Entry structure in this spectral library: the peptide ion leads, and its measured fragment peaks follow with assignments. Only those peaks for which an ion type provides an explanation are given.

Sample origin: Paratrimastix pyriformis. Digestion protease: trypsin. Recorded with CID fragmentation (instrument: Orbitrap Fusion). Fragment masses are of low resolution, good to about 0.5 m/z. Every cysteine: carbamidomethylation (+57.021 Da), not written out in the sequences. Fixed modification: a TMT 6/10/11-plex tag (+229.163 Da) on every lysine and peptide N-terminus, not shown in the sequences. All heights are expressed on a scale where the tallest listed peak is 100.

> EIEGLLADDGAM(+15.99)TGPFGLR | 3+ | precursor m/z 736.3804
345.2	52	y3
478.5	54	b7++
589.4	84	y5
590.4	26	y5 iso1
627.0	17	y12++
646.3	100	y6
647.4	50	y6 iso1
657.6	69	b11++
747.4	62	y7
748.4	36	y7 iso1
771.5	67	b5
801.2	87	b14-H2O++
810.1	27	b14++
876.4	19	y8-H2O
884.6	62	b6
885.8	31	b6 iso1
894.5	34	y8
923.2	46	b16-H2O++
932.2	31	b16++
955.5	30	b7
960.9	21	b17++
1017.4	42	b18++
1070.6	17	b8
P(correct): 99%

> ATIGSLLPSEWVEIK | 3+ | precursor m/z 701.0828
376.3	69	y1
377.1	6	y1 iso1
443.3	11	b7++
489.3	40	y2
515.2	6	b3
590.7	11	b10-H2O++
599.8	37	b10++
608.8	44	y8++
618.4	70	y3
665.3	7	y9++
683.8	15	b11-H2O++
692.8	43	b11++
717.5	29	y4
733.6	9	b12-H2O++
742.4	83	b12++
772.5	17	b6
806.9	48	b13++
863.5	63	b14++
885.7	100	b7
903.6	15	y5
1198.8	29	b10
1216.8	9	y8
P(correct): 99%

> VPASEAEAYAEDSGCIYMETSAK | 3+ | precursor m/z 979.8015
329.2	43	b1
376.3	71	y1
377.2	17	y1 iso1
447.3	94	y2
448.3	20	y2 iso1
492.9	23	b8++
534.3	36	y3
635.4	61	y4
636.5	11	y4 iso1
674.5	26	b11++
713.5	13	b5
746.5	20	y5-H2O
764.4	39	y5
775.4	47	b13++
795.8	12	y12++
883.9	13	b15++
913.5	43	b7
940.6	22	b16++
984.5	35	b8
985.6	16	b8 iso1
1022.2	59	b17++
1058.5	72	y7
1059.5	61	y7 iso1
1088.0	38	b18++
1147.7	100	b9
1148.6	24	b9 iso1
1152.5	33	b19++
1193.7	15	b20-H2O++
1202.5	14	b20++
1218.7	29	b10
1219.7	28	b10 iso1
1246.1	19	b21++
1347.8	42	b11
1348.7	29	b11 iso1
1462.7	16	b12
P(correct): 99%

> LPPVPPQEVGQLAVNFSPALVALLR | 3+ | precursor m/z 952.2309
343.3	22	b1
472.4	15	y4
636.3	67	b4
742.9	62	b12++ or y14++
827.9	14	b14++
852.4	72	y8
853.4	19	y8 iso1
939.7	100	y9
958.7	25	b7 or b16++
1002.0	15	b17++
1086.6	20	y10
1087.7	26	b8
1088.6	10	b8 iso1
1143.0	12	b20++
1200.8	34	y11
1227.7	16	b22++
1300.0	14	y12
1655.0	10	b14
P(correct): 99%

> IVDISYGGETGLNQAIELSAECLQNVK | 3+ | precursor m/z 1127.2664
376.4	26	y1
475.4	7	y2
557.2	4	b3
589.3	14	y3
639.4	4	y9++
670.4	5	b4
717.5	21	y4
830.4	8	y5 or b14-H2O++
839.3	8	b14++
874.5	17	b15++
921.9	10	b16-H2O++
931.2	11	b16++
990.5	15	y6
1034.5	3	b8
1095.6	6	b19++
1101.7	4	y7-H2O
1119.8	7	y7
1163.6	10	b9
1164.6	4	b9 iso1
1190.7	9	y8
1195.8	4	b21++
1260.7	4	y9-NH3
1264.8	7	b10
1277.8	18	y9
1332.2	4	b23++
1390.7	5	y10
1434.8	5	b12
1435.9	5	b12 iso1
1453.5	11	b25++
1494.0	5	b26-H2O++
1502.8	100	b26++
1519.8	8	y11
1548.9	6	b13
1747.9	5	b15
1861.2	7	b16
1862.1	3	b16 iso1
P(correct): 99%

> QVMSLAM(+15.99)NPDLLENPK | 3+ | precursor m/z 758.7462
376.3	11	y1
473.4	100	y2
474.4	21	y2 iso1
560.6	10	b8++
578.0	21	y8++
587.3	37	y3
634.9	8	y9++
658.0	8	b10-H2O++
667.0	48	b10++
675.4	8	b4
699.5	8	y10-H2O++ or y4-NH3
716.4	41	y4
717.5	14	y4 iso1
723.5	54	b11++
744.0	5	y11++
779.8	25	b12++
788.5	17	b5
789.5	7	b5 iso1
812.5	4	y5-NH3
829.5	18	y5
844.9	36	b13++
859.4	13	b6
860.4	6	b6 iso1
901.8	24	b14++
1006.5	13	b7
1007.6	10	b7 iso1
1120.6	27	b8
1121.6	19	b8 iso1
P(correct): 99%